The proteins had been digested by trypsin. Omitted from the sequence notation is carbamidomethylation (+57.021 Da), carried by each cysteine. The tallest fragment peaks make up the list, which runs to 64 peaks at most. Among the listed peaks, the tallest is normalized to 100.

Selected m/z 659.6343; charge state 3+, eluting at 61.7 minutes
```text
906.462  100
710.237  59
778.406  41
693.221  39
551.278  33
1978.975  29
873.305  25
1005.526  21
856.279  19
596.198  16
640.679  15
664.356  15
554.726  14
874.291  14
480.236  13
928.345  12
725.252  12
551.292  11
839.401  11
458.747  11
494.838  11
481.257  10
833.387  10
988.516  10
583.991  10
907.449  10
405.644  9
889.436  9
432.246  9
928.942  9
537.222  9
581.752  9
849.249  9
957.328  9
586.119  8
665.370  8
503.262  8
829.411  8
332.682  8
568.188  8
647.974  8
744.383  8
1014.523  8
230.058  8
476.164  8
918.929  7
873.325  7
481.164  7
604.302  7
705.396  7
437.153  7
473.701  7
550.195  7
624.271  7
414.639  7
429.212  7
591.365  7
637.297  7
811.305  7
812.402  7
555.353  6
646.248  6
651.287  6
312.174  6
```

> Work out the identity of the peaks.
| m/z | ion |
|---|---|
| 480.236 | y4 |
| 551.278 | y5 +A |
| 664.356 | y6 +I |
| 332.682 | y6 2+ |
| 778.406 | y7 +N |
| 906.462 | y9 +GA |
| 1005.526 | y10 +V |
| 503.262 | y10 2+ |
| 481.164 | b4 |
| 596.198 | b5 +D |
| 710.237 | b6 +N |
| 873.305 | b7 +Y |
| 889.436 | y9-NH3 |
| 988.516 | y10-NH3 |
| 693.221 | b6-NH3 |
| 856.279 | b7-NH3 |

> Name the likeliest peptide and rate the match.
YGMEDNYVVGANIAGFEK
Est. probability: 99%

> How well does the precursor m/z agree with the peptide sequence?
theoretical_mz=659.6401; error=-8.8 ppm.